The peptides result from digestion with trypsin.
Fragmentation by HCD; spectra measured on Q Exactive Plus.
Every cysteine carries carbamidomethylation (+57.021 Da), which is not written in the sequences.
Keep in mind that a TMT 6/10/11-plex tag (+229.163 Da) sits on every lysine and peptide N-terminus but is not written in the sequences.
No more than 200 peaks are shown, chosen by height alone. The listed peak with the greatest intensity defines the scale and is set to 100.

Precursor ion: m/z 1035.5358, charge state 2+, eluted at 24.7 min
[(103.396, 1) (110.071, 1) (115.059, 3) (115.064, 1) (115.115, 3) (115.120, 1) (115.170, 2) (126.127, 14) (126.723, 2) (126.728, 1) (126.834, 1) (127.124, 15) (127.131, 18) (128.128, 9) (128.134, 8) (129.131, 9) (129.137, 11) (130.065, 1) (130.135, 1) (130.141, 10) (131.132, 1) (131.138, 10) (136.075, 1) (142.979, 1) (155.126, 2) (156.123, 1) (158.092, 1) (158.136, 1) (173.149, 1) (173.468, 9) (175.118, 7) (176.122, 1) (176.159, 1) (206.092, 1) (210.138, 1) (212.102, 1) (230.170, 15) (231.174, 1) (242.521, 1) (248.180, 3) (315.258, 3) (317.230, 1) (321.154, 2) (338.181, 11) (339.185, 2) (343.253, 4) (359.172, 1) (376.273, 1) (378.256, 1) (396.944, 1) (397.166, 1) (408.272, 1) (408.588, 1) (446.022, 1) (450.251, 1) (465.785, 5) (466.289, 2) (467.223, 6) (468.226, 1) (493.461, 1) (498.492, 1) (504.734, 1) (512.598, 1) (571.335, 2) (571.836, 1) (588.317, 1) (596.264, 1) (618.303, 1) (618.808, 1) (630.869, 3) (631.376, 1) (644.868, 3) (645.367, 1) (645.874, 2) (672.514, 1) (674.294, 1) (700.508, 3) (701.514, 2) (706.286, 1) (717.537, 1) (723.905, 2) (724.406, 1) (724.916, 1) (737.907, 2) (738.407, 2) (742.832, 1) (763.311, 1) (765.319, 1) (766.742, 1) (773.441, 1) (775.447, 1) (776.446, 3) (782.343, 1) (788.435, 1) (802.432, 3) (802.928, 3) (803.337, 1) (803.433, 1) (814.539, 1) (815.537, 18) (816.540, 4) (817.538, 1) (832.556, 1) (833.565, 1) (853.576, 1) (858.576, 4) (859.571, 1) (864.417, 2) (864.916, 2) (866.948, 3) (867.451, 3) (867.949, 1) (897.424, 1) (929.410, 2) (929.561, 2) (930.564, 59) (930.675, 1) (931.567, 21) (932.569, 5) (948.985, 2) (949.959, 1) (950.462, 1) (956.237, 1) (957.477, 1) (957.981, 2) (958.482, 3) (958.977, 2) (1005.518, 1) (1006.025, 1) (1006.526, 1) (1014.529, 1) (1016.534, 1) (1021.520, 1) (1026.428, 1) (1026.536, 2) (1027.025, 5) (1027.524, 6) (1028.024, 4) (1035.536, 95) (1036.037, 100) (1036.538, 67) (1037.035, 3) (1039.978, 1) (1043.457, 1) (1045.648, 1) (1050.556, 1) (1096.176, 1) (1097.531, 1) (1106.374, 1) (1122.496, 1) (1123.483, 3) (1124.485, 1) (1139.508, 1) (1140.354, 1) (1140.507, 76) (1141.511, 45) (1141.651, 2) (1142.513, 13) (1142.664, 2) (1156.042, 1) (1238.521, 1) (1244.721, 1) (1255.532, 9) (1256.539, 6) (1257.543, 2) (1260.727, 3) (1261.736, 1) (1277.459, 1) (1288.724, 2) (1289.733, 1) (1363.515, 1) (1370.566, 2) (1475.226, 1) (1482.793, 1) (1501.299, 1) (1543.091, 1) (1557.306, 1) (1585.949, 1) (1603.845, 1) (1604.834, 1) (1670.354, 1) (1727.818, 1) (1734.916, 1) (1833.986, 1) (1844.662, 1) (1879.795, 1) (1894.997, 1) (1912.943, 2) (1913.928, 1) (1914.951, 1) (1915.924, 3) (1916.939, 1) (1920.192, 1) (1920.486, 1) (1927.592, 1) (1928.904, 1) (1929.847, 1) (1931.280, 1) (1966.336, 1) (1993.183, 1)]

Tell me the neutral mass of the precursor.
Neutral mass: 2069.057 Da; formula: (m/z − 1.00728) × 2.

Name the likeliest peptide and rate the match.
IKDDPNFWEEYR
Confidence: very strong, 99%

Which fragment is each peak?
126.127 reporter ion; 127.124 reporter ion; 127.131 reporter ion; 128.128 reporter ion; 128.134 reporter ion; 129.131 reporter ion; 129.137 reporter ion; 130.135 reporter ion; 130.141 reporter ion; 131.132 reporter ion; 131.138 reporter ion; 136.075 Y immonium; 158.092 y1-NH3; 175.118 y1; 176.122 y1 13C; 212.102 internal PN; 230.170 tag ion; 231.174 tag ion 13C; 315.258 a1; 321.154 y2-NH3; 338.181 y2; 339.185 y2 13C; 343.253 b1; 359.172 internal PNF; 467.223 y3; 468.226 y3 13C; 571.335 b6++; 571.836 b6++ 13C; 588.317 internal KDD; 596.264 y4; 644.868 b7++; 645.367 b7++ 13C; 645.874 b7++ 13C2; 672.514 a2; 674.294 internal PNFWE; 700.508 b2; 701.514 b2 13C; 737.907 b8++; 738.407 b8++ 13C; 765.319 y5-NH3; 782.343 y5; 802.432 b9++; 802.928 b9++ 13C; 803.337 internal PNFWEE; 803.433 b9++ 13C2; 815.537 b3; 816.540 b3 13C; 817.538 b3 13C2; 864.417 y11++; 864.916 y11++ 13C; 866.948 b10++; 867.451 b10++ 13C; 867.949 b10++ 13C2; 929.410 y6; 930.564 b4; 931.567 b4 13C; 932.569 b4 13C2; 1026.428 y7-NH3; 1026.536 precursor-H2O++; 1027.025 precursor-NH3++; 1027.524 precursor-NH3++ 13C; 1028.024 precursor-NH3++ 13C2; 1035.536 precursor++; 1036.037 precursor++ 13C; 1036.538 precursor++ 13C2; 1037.035 precursor++ 13C3; 1043.457 y7; 1122.496 y8-H2O; 1123.483 y8-NH3; 1124.485 y8-NH3 13C; 1140.507 y8; 1141.511 y8 13C; 1141.651 b6; 1142.513 y8 13C2; 1142.664 b6 13C; 1238.521 y9-NH3; 1255.532 y9; 1256.539 y9 13C; 1257.543 y9 13C2; 1260.727 a7; 1261.736 a7 13C; 1288.724 b7; 1289.733 b7 13C; 1370.566 y10; 1603.845 b9; 1604.834 b9 13C; 1727.818 y11

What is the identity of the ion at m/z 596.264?
m/z 596.264 is assigned as y4, that is, the last 4 residues (EEYR), charge 1+.

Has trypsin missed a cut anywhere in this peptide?
1 altogether: after K2.

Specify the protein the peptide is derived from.
Tryptophan synthase (CTHT_0000630, G0RYU7, Chaetomium thermophilum), residues 336 to 347.

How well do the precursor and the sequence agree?
Using the theoretical m/z of 1035.5385, one obtains an error of -2.6 ppm.